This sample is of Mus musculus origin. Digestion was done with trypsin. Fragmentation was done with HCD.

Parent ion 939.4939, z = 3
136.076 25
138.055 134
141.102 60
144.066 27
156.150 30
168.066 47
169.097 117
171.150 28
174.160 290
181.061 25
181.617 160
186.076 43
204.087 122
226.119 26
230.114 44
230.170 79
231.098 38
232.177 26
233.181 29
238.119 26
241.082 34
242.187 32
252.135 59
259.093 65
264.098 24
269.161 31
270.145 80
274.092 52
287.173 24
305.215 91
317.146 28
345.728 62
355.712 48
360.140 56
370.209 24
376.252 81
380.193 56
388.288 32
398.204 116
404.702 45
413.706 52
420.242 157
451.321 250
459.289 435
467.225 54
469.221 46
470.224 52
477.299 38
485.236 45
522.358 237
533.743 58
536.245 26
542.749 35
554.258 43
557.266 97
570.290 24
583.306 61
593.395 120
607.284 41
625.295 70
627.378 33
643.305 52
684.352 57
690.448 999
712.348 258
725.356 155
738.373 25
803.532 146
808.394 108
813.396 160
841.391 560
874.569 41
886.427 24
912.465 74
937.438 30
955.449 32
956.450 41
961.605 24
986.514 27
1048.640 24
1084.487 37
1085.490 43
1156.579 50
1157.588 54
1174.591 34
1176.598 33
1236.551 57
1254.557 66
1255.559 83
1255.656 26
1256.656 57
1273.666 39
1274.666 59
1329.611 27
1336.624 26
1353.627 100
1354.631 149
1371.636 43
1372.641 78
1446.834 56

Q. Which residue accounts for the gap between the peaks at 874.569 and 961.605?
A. The residue matching the gap of 87.036 is serine (S), residue mass 87.032.

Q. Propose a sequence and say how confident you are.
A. [TMTpro]-AT[Phospho]PATEESTVPATQSSALPAAK[TMTpro]
Conf.: very strong

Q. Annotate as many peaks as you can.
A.
451.321 y1
522.358 y2
593.395 y3
690.448 y4
345.728 y4 2+
803.532 y5
874.569 y6
961.605 y7
1048.640 y8
376.252 b1
557.266 b2
725.356 b4
955.449 b6
1084.487 b7
1371.636 b10
459.289 b2-H3PO4
627.378 b4-H3PO4
808.394 b5-H2O
937.438 b6-H2O
986.514 b7-H3PO4
1174.591 b9-H3PO4
1254.557 b9-H2O
1273.666 b10-H3PO4
1353.627 b10-H2O
252.135 PAT-H2O internal
270.145 PAT internal
317.146 TQS internal
360.140 TEE internal
398.204 PATQ internal
485.236 PATQS internal
305.215 whole tag
1085.490 b7 M+1
1255.559 b9-H2O M+1
1274.666 b10-H3PO4 M+1
1354.631 b10-H2O M+1

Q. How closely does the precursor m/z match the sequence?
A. The calculated m/z is 939.4907, so the error is +3.4 ppm.

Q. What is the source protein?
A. CaM kinase-like vesicle-associated protein (Camkv, Q3UHL1), residues 445 to 466.